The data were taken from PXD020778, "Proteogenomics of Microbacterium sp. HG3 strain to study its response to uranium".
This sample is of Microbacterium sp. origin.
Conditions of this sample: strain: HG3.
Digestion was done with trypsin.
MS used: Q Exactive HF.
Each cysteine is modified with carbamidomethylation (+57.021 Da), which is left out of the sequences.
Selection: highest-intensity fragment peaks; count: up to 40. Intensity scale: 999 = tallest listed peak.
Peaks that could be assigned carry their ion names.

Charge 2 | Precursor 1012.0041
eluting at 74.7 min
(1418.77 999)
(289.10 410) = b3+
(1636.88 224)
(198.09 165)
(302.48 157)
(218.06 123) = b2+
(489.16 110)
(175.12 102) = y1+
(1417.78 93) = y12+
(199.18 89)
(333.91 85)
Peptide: GCAVSMPYKEDVIALVDR
Conf.: possible, 60%